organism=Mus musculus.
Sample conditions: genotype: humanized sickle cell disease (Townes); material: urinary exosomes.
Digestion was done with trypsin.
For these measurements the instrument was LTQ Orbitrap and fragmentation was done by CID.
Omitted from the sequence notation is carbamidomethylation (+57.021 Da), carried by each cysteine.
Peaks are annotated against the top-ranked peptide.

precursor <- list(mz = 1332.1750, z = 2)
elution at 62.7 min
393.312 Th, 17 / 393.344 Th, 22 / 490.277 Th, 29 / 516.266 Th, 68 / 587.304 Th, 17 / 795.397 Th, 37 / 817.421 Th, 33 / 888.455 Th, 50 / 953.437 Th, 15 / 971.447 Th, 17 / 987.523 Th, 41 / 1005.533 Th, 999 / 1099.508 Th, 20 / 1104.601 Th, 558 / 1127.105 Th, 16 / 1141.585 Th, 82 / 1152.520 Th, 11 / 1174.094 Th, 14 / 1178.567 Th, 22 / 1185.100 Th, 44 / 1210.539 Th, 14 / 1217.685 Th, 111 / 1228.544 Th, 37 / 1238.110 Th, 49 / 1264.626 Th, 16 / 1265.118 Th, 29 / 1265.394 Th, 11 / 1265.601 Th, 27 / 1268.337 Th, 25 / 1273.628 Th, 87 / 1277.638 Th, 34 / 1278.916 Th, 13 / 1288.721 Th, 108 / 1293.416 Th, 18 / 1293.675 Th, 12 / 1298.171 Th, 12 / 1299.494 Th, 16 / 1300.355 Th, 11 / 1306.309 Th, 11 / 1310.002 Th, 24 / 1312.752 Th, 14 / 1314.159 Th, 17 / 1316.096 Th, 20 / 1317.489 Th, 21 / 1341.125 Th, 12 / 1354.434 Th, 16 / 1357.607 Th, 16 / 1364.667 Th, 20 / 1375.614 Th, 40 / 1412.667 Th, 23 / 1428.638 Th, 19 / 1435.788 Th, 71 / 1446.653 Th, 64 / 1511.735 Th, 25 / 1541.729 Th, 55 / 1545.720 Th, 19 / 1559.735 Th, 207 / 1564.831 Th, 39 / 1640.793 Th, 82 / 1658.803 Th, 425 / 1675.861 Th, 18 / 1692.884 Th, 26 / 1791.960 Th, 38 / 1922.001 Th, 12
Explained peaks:
y5 516.266
y6 +A 587.304
y8 +HA 795.397
y10 +PL 1005.533
y11 +V 1104.601
y12 +I 1217.685
y13 +A 1288.721
y14 +F 1435.788
y15 +E 1564.831
y16 +Q 1692.884
y17 +V 1791.960
y21^2 1141.585
y22^2 +S 1185.100
b8 971.447
b9 +Q 1099.508
b10 +E 1228.544
b11 +F 1375.614
b12 +A 1446.653
b13 +I 1559.735
b14 +V 1658.803
b22^2 1238.110
b23^2 +A 1273.628
y10-18 987.523
y16-17 1675.861
b8-18 953.437
b10-18 1210.539
b11-18 1357.607
b12-18 1428.638
b13-18 1541.729
b14-18 1640.793
b23-18^2 1264.626
b23-17^2 1265.118
internal PLHAA 490.277
Best candidate: FFSPYTEVQEFAIVPLHAAPTEAV
Confidence in the match: almost certain
Runners-up: nothing close
Elemental formula: C127H183N27O36; Theoretical neutral mass: 2662.3319 Da; Intensity explained: 85%; Bonds covered: 15 of 23; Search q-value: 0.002; Measured neutral mass: 2662.335 Da; Termini: one end was not made by the enzyme; Stretches of unproven order: P4-E7, P15-L16, H17-A18, P20-E22